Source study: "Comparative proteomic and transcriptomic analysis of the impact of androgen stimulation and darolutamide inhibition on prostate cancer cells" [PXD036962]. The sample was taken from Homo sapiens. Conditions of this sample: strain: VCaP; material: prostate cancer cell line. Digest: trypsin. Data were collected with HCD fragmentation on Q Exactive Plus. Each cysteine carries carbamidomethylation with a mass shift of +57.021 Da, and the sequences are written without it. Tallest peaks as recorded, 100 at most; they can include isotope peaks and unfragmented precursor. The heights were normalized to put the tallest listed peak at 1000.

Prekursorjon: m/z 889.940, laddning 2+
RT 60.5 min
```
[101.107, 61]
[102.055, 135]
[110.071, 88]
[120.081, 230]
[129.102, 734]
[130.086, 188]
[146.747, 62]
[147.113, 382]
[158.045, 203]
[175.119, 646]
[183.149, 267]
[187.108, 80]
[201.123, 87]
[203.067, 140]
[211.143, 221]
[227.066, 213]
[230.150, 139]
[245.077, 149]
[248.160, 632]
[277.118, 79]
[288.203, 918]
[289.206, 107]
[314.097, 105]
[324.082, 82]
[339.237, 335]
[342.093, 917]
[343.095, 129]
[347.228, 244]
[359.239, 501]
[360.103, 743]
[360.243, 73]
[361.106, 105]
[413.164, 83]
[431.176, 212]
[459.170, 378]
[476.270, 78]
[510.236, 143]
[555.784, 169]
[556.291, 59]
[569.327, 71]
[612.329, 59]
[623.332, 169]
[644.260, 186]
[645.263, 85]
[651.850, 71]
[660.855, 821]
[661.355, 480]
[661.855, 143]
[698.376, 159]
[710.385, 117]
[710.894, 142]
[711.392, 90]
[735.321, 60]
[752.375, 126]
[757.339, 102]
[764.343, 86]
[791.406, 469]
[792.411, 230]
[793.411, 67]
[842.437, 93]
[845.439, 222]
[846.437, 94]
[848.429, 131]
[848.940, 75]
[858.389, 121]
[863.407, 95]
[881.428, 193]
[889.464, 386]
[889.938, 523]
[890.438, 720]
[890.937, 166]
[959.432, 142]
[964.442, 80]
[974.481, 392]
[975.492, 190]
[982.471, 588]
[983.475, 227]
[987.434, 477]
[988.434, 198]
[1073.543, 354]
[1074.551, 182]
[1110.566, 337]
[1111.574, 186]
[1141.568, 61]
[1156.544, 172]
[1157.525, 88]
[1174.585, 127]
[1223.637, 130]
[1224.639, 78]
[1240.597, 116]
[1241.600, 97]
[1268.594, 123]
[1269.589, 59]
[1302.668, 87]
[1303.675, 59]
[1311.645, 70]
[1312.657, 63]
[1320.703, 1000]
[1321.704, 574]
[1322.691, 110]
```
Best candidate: (+27.99)-ESDVPLKTEEFEVTK
Estimated confidence: 90%
Modified residues: formylation on the N-terminus
Molecular formula: C78H123N17O30
Theoretical neutral mass: 1777.8622 Da
Cleavages seen: 14 of 14
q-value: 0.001
Source protein: Myeloid-derived growth factor (MYDGF, Q969H8)
Residues: 131-145
Measured neutral mass: 1777.865 Da
Assigned peaks: y11 1320.703, b3-H2O 342.093, y11++ 660.855, b3 360.103, y1-H2O 129.102, parent++ 13C 890.438, y2 248.160, y8 982.471, y11 13C 1321.704, parent++ 889.938, y11++ 13C 661.355, y1 147.113, b4 459.170, y9 1110.566, int. PLK 339.237, int. PL-CO 183.149, y3 347.228, immonium F 120.081, y8 13C 983.475, int. PL 211.143, b2-H2O 227.066, a4 431.176, b1 158.045, y7 881.428, y1-NH3 130.086, y9 13C 1111.574, b10 1156.544, y9++ 555.784, y5 623.332, parent++ 13C2 890.937, b2 245.077, y11++ 13C2 661.855, int. SD 203.067, y2-H2O 230.150, immonium E 102.055, y10 1223.637, b3-H2O 13C 343.095, y6 752.375, y12++ 710.385, b3 13C 361.106, y7-H2O 863.407, int. VT 201.123, int. EF 277.118, y4 476.270, y10 13C 1224.639, y11-H2O++ 651.850, int. PLKTE 569.327, immonium K 101.107, y10++ 612.329, y9++ 13C 556.291